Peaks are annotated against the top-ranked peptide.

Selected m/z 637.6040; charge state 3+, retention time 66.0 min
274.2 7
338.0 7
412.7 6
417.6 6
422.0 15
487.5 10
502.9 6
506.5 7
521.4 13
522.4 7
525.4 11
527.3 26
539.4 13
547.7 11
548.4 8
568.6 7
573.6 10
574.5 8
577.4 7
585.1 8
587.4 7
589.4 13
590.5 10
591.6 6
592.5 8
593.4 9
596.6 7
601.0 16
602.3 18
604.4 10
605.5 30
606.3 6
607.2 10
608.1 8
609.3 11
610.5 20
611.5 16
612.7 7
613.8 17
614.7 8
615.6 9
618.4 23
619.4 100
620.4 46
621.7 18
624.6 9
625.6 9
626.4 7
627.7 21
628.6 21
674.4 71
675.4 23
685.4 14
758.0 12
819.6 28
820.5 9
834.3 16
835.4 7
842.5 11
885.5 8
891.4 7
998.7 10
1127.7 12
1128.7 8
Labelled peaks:
y6	577.4
y7 +P	674.4
y7(2+)	338.0
y8 +C[Carbamidomethyl]	834.3
y8(2+)	417.6
y14(2+)	819.6
b2 +C[Carbamidomethyl]I	274.2
b4 +GR	487.5
b5 +D	602.3
b7 +EC[Carbamidomethyl]	891.4
b8(2+) +W	539.4
b9(2+) +C[Carbamidomethyl]	619.4
y7 13C	675.4
y8 13C	835.4
Likeliest peptide: C[Carbamidomethyl]IGRDEC[Carbamidomethyl]WC[Carbamidomethyl]PANSTGK
Conf.: 99%
Mods: carbamidomethylation on C1, carbamidomethylation on C7 and carbamidomethylation on C9
Intensity explained: 35%
Bonds covered: 7 of 15
Neutral mass: 1909.790 Da
Order not shown by the fragments: C1-I2, G3-R4, E6-C7, A11-K16

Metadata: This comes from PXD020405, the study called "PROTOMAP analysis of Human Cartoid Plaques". This sample is of Homo sapiens origin. The sample: material: carotid atherosclerotic plaque tissue; clinical group: carotid atherosclerosis; method: SDS-PAGE in-gel tryptic digest, label-free LC-MS/MS; fraction: gel band 1. The digestion used trypsin. The method of fragmentation was CID. MS2 resolution: low (0.5 m/z tolerance).